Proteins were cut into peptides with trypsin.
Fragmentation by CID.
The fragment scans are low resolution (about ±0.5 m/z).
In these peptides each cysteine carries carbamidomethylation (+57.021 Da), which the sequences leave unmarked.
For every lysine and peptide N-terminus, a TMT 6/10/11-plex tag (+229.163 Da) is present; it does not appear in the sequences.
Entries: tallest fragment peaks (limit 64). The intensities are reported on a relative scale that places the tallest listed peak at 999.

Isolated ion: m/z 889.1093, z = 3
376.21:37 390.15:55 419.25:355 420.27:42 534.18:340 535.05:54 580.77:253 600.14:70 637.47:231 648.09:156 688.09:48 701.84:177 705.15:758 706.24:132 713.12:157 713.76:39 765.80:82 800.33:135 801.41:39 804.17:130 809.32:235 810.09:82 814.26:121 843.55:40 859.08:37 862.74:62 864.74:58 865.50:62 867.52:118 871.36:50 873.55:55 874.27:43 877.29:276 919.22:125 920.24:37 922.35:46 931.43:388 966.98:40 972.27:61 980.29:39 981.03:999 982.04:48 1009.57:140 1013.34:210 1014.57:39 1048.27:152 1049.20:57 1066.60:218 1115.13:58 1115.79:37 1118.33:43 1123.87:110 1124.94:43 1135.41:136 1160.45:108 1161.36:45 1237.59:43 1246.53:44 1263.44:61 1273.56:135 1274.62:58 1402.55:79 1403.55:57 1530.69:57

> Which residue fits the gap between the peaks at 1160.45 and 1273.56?
The difference is 113.11, which corresponds to leucine or isoleucine (L/I), residue mass 113.08.

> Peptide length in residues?
Length: 21 residues.

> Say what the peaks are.
981.03 b15++ | 705.15 y6 | 931.43 b14++ | 419.25 y3 | 534.18 y4 | 580.77 b8++ | 809.32 b12++ | 637.47 b9++ | 1066.60 b17++ | 1013.34 b7 | 701.84 b10++ | 713.12 b4 | 648.09 y5 | 1048.27 y9 | 1009.57 b16++ | 1135.41 y10 | 1273.56 b9 | 800.33 b12-H2O++ | 706.24 y6 isotope | 804.17 y7 | 919.22 y8 | 814.26 b5 | 1123.87 b18++ | 1160.45 b8 | 765.80 b11++ | 1402.55 b10 | 600.14 b3 | 1263.44 y11 | 864.74 b13-H2O++ | 1274.62 b9 isotope | 1049.20 y9 isotope | 1530.69 b11 | 1403.55 b10 isotope | 390.15 b1 | 535.05 y4 isotope | 922.35 b14-H2O++ | 1161.36 b8 isotope | 1118.33 y10-NH3 | 420.27 y3 isotope | 920.24 y8 isotope

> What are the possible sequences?
1) CPLLTAQFLEQSEDVGNDPFR	0.99